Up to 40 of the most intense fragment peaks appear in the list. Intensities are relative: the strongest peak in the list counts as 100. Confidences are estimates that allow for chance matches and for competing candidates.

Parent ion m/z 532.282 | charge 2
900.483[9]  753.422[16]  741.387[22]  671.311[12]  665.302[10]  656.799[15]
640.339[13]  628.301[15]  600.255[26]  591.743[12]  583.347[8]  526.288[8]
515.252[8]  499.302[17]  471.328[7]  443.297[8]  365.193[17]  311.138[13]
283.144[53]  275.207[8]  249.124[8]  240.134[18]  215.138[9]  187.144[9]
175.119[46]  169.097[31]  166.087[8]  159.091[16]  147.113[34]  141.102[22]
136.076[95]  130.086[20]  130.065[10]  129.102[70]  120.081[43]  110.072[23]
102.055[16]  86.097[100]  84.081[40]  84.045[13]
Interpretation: YFLNHIEK, very strong, 99%
Modifications: none
Elemental formula: C51H74N12O13
Theoretical neutral mass: 1062.5498 Da
Cleavages seen: 5 of 7
From protein: WW domain-containing transcription regulator protein 1 (Wwtr1, Q9EPK5)
Location: 141-148
Species: Mus musculus
Precursor neutral mass: 1062.549 Da
Assigned peaks:
147.113 y1
526.288 y4
640.339 y5
753.422 y6
900.483 y7
311.138 b2
129.102 y1-H2O
130.086 y1-NH3
283.144 a2
365.193 LNH internal
84.045 imm E-H2O
84.081 imm K-NH3
86.097 imm L/I
102.055 imm E
110.072 imm H
120.081 imm F
136.076 imm Y

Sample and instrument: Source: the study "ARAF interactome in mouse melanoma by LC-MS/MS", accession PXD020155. The biological source of the sample is Mus musculus. Digestion protease: trypsin. Note that the data were acquired on Q Exactive HF-X with HCD fragmentation.